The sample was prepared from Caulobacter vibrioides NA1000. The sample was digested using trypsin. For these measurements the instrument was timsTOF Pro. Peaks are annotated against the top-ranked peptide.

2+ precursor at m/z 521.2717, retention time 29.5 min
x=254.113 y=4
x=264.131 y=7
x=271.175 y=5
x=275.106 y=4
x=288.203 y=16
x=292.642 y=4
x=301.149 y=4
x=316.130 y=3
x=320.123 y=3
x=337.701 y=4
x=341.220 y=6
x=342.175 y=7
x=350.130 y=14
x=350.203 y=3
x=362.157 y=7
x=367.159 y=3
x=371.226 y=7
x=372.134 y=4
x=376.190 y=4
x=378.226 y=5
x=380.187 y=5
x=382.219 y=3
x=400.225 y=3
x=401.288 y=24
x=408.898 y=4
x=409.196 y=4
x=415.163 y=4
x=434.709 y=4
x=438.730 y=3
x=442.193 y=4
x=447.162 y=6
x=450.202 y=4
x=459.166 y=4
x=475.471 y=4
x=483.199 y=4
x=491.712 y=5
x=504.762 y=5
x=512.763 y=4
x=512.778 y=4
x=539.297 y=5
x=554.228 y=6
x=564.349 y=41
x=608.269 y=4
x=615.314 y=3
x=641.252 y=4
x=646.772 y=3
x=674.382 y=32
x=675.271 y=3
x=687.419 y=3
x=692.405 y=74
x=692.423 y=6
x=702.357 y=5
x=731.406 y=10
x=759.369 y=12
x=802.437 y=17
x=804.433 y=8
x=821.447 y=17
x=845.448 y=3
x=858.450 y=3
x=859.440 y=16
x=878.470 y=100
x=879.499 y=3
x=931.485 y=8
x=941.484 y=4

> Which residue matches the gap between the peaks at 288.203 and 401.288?
The two peaks differ by 113.085; this matches leucine or isoleucine (L/I), residue mass 113.084.

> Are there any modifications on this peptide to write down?
No, there is none to report.

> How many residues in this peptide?
8 residues long.

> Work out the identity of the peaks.
mz,ion
288.203,y2 +IR
401.288,y3 +L
564.349,y4 +Y
692.405,y5 +Q
821.447,y6 +E
878.470,y7 +G
350.130,b3 +YGE
641.252,b5 +QY
271.175,y2-NH3
804.433,y6-NH3
512.763,p-NH3(2+)

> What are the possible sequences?
YGEQYLIR - confident